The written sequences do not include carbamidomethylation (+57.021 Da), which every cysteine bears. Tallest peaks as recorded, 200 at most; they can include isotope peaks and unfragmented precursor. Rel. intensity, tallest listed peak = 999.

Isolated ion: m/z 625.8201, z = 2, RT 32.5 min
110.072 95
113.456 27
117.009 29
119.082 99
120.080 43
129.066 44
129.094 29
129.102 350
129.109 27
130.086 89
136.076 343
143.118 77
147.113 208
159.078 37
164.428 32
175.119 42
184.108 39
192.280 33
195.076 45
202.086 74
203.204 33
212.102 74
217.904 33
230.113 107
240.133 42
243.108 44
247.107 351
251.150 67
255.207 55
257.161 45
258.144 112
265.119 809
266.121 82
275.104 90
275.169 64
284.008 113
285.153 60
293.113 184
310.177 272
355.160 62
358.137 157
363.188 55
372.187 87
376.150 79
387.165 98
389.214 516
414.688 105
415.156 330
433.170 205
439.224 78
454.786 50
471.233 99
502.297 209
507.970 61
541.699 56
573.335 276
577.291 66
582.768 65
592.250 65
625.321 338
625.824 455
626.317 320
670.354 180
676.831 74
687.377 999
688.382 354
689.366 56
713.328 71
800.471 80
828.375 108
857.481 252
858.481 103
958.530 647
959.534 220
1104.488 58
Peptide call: Q[Deamidated]YTGINAINQK
Probability: 90%
Other candidates: -
Modifications: deamidation on Q1 | Elemental formula: C54H87N15O19 | Theoretical neutral mass: 1249.6303 Da | Precursor mass error: -3.7 ppm | Matched intensity: 62% | Precursor neutral mass: 1249.626 Da | Stretches of unproven order: Q1-Y2, G4-I5
Peak labels: y1-H2O+ = 129.102, y1-NH3+ = 130.086, immonium Y = 136.076, y1+ = 147.113, internal TG = 159.078, internal NQ = 243.108, y2-H2O+ = 257.161, y2-NH3+ = 258.144, a2+ = 265.119, a2+ M+1 = 266.121, b2-H2O+ = 275.104, y2+ = 275.169, internal GIN = 285.153, b2+ = 293.113, y3-NH3+ = 372.187, b3-H2O+ = 376.150, y3+ = 389.214, b4-H2O+ = 433.170, y4+ = 502.297, y5+ = 573.335, prec++ = 625.824, y6-NH3+ = 670.354, y6+ = 687.377, y6+ M+1 = 688.382, y8+ = 857.481, y8+ M+1 = 858.481, y9+ = 958.530, y9+ M+1 = 959.534

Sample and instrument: Taxon: Homo sapiens. For digestion, trypsin was used. Precursors were fragmented using HCD.